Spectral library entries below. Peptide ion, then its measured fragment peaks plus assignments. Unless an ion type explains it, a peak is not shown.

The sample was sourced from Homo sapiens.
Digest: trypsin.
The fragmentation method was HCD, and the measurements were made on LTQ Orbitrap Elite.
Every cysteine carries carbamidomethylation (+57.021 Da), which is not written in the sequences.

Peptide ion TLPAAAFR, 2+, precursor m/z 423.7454
120.08 0.01 <immonium F>, 141.10 0.22 <int. PA-28>, 158.09 0.02 <y1-17>, 169.10 0.17 <int. PA>
175.12 0.09 <y1>, 187.14 0.93 <a2>, 215.14 0.10 <b2>, 240.13 0.07 <int. PAA>
305.16 0.04 <y2-17>, 311.17 0.06 <int. PAAA>, 316.68 0.54 <y6^2>, 322.19 0.02 <y2>
376.20 0.02 <y3-17>, 393.22 0.07 <y3>, 447.24 0.01 <y4-17>, 458.24 0.02 <int. PAAAF>
464.26 0.48 <y4>, 518.27 0.01 <y5-17>, 535.30 0.69 <y5>, 615.33 0.05 <y6-17>
632.35 1.00 <y6>
Certainty: 99%

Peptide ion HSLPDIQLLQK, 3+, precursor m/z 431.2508
129.10 0.28 <y1-18>, 130.09 0.23 <y1-17>, 147.11 0.43 <y1>, 207.09 0.07 <b2-18>
225.10 0.48 <b2>, 257.16 0.17 <y2-18>, 258.14 0.23 <y2-17>, 275.17 0.17 <y2>
320.17 0.09 <b3-18>, 326.17 0.06 <int. LPD>, 338.18 0.45 <b3>, 355.23 0.13 <int. IQL>
388.25 0.26 <y3>, 501.34 0.25 <y4>, 532.25 0.11 <b5-18>, 550.26 1.00 <b5>
612.37 0.16 <y5-17>, 629.39 0.17 <y5>, 663.34 0.07 <b6>, 791.39 0.06 <b7>
Certainty: 99%